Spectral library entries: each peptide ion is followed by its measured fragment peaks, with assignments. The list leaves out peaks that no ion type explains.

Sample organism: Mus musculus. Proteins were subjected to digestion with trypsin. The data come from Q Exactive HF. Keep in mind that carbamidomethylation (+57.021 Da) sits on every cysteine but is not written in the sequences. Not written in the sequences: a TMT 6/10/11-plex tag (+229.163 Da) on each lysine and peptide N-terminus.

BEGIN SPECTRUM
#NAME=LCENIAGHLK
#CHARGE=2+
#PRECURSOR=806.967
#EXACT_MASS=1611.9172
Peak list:
133.04; 1.6% <imm. C(cam)>
195.09; 1.9% <GH internal>
230.17; 100.0% <whole tag>
251.15; 1.9% <HL internal>
266.12; 4.9% <AGH internal>
315.26; 12.5% <a1>
343.25; 16.5% <b1>
376.28; 39.9% <y1>
379.21; 1.9% <IAGH internal>
404.12; 4.6% <CEN internal>
475.29; 4.0% <a2>
489.36; 19.9% <y2>
503.29; 10.5% <b2>
604.33; 9.5% <a3>
626.42; 9.4% <y3>
632.33; 15.9% <b3>
683.44; 15.2% <y4>
718.38; 6.0% <a4>
746.37; 33.5% <b4>
754.48; 11.7% <y5>
831.46; 13.5% <a5>
859.46; 14.0% <b5>
867.56; 2.0% <y6>
930.49; 12.4% <b6>
981.61; 3.0% <y7>
987.51; 16.2% <b7>
1096.58; 7.2% <a8>
1124.57; 7.3% <b8>
1270.68; 1.7% <y9>
END SPECTRUM
P(correct): 0.99

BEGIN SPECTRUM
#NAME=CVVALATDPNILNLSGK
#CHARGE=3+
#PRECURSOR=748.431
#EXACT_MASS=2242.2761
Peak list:
230.17; 100.0% <whole tag>
325.19; 17.8% <PNI internal>
327.13; 6.0% <DPN internal>
362.21; 7.4% <a1>
376.28; 35.5% <y1>
390.20; 17.1% <b1>
433.30; 34.1% <y2>
461.27; 8.0% <a2>
489.27; 25.4% <b2>
520.33; 55.7% <y3>
588.34; 37.7% <b3>
633.41; 20.9% <y4>
659.38; 74.7% <b4>
772.46; 53.2% <b5>
843.50; 17.4% <b6>
860.54; 13.2% <y6>
944.54; 6.2% <b7>
1041.56; 3.3% <b8-18>
1059.57; 27.2% <b8>
END SPECTRUM
P(correct): 0.99

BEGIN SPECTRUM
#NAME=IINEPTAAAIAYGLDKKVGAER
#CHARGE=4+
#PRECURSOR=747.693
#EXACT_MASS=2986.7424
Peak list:
136.08; 17.8% <imm. Y>
157.13; 3.4% <AI-28 internal>
171.11; 10.6% <GL internal>
175.12; 35.2% <y1>
181.10; 19.6% <PT-18 internal>
185.13; 4.6% <AI internal>
199.11; 8.6% <PT internal>
230.17; 100.0% <whole tag>
292.13; 4.4% <AYG internal>
315.26; 15.5% <a1>
343.25; 38.4% <b1>
456.34; 24.1% <b2>
570.38; 42.9% <b3>
605.35; 3.8% <y19^4>
623.41; 26.3% <y7^2>
671.43; 22.9% <a4>
699.42; 90.3% <b4>
765.97; 9.2% <y10^2>
847.51; 13.2% <y11^2>
879.51; 11.4% <b6-18>
883.02; 26.2% <y12^2>
897.52; 9.5% <b6>
939.56; 13.0% <y13^2>
968.56; 3.5% <b7>
975.08; 3.7% <y14^2>
975.58; 8.1% <y14^2 13C>
1010.60; 3.2% <y15^2>
1039.60; 8.4% <b8>
1046.12; 3.5% <y16^2>
1110.64; 3.5% <b9>
1609.92; 3.5% <b14-18>
END SPECTRUM
P(correct): 0.99